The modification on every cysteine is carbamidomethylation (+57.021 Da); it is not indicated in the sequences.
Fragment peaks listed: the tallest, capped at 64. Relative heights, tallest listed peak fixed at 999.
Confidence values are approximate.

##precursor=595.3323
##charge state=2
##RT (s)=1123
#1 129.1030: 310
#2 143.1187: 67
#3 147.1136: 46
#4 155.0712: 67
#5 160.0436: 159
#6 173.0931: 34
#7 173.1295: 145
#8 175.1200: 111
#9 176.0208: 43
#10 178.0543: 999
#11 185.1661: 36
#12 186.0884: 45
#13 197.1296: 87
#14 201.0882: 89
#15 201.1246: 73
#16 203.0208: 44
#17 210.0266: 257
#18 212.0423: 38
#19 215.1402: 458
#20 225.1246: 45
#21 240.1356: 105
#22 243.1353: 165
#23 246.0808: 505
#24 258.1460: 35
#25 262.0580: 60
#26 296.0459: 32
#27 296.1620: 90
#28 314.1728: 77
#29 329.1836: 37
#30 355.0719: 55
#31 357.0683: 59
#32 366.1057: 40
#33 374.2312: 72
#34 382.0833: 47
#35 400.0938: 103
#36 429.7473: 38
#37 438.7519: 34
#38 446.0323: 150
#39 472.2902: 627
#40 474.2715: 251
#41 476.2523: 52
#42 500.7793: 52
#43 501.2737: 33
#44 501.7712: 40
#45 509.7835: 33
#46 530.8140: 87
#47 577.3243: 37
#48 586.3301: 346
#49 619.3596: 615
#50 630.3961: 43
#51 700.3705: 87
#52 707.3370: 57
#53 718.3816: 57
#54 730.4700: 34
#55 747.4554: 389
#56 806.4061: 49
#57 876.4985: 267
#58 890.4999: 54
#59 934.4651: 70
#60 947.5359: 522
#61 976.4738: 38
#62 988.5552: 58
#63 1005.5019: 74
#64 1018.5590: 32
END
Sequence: EIAEKFPVTR (prob. 99%)
PTMs: none
Elemental formula: C54H88N14O16
Monoisotopic mass: 1188.6503 Da
Error: -0.2 ppm
Explained intensity: 56%
Backbone bonds with an ion: 7 of 9
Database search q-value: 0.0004
Source protein: Putative membrane protein (KsCSTR_32020, Q1Q4S6)
Fragment assignments: internal AE-CO = 173.09; internal VT-CO = 173.13; y1 = 175.12; internal PV = 197.13; internal AE = 201.09; internal VT = 201.12; a2 = 215.14; b2-H2O = 225.12; internal EK-H2O = 240.14; b2 = 243.14; internal EK = 258.15; b3-H2O = 296.16; b3 = 314.17; internal AEK = 329.18; y6²⁺ = 374.23; y7-H2O²⁺ = 429.75; y7²⁺ = 438.75; y4 = 472.29; y8²⁺ = 474.27; internal AEKF = 476.25; y9²⁺ = 530.81; precursor-H2O²⁺ = 586.33; y5 = 619.36; b6-H2O = 700.37; b6 = 718.38; y6 = 747.46; y7 = 876.50; y8 = 947.54

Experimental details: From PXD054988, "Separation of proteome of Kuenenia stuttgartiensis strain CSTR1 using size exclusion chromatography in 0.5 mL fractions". Species of origin: Candidatus Kuenenia stuttgartensis. French press lysis, SEC (Superdex 200, 100 mM ammonium bicarbonate), GAPDH internal standard, DTT/IAA, trypsin digestion, C18 desalting, nano-LC-MS/MS on Orbitrap Fusion, 60 min gradient. Sample details: run type: fraction series; strain: CSTR1; material: cell extract; extract: size exclusion fraction F4 (0.5 mL); fraction: F4. Enzyme: trypsin. Setup: Orbitrap Fusion, HCD.